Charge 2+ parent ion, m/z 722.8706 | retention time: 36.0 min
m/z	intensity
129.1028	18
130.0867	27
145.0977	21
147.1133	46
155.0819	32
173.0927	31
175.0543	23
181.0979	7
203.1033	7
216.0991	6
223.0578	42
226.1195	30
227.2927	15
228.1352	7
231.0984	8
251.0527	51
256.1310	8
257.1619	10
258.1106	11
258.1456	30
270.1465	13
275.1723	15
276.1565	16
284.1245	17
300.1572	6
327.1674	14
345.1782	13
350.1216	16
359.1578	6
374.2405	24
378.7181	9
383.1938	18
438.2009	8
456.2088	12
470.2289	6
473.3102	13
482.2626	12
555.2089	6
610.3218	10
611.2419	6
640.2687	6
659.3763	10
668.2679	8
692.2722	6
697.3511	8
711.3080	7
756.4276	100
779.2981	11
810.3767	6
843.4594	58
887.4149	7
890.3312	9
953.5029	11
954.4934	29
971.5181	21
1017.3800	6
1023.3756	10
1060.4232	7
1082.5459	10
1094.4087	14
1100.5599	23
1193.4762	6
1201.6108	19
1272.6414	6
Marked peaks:
- y1 +K, 147.1133
- y2 +Q, 275.1723
- y3 +V, 374.2405
- y4 +V, 473.3102
- y6 +GE, 659.3763
- y7 +P, 756.4276
- y7^2, 378.7181
- y8 +S, 843.4594
- y9 +Q, 971.5181
- y10 +E, 1100.5599
- y11 +T, 1201.6108
- y12 +A, 1272.6414
- b2 +AT, 173.0927
- b4 +AT, 345.1782
- y1-H2O, 129.1028
- y1-NH3, 130.0867
- y2-H2O, 257.1619
- y2-NH3, 258.1456
- y9-H2O, 953.5029
- y9-NH3, 954.4934
- y10-H2O, 1082.5459
- b2-H2O, 155.0819
- b3-H2O, 226.1195
- b4-H2O, 327.1674
- b5-H2O, 456.2088
- a2, 145.0977
- int. TE-CO, 203.1033
- int. QS, 216.0991
- int. VQ, 228.1352
- int. TE, 231.0984
- int. EQ, 258.1106
- int. PGE, 284.1245
- int. TEQ, 359.1578
- int. PGEV, 383.1938
- int. PGEVV, 482.2626
- int. PGEVVQ, 610.3218
Candidates:
#1 ATATEQSPGEVVQK [99%]
Elemental formula: C60H101N17O24
Precursor error: +4.2 ppm
Bond coverage: 11 of 13
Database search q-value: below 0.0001
Precursor neutral mass: 1443.727 Da
Cleavage: one end was not made by the enzyme
Residues whose order the peaks leave open: A1-T2, G9-E10

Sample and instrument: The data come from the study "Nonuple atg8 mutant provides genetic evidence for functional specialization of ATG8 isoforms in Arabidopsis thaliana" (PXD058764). organism=Arabidopsis thaliana. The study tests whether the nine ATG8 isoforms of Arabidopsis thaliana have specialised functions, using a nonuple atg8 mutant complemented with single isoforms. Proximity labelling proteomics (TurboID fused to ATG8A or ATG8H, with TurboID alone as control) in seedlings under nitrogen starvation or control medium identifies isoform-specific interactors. Recorded for this sample: strain: Col-0; material: seedlings, 7-day-old; extract: streptavidin pull-down of biotinylated proteins, on-bead trypsin digest. Enzyme used for proteolysis: trypsin. Acquired on Orbitrap Exploris 480 with HCD.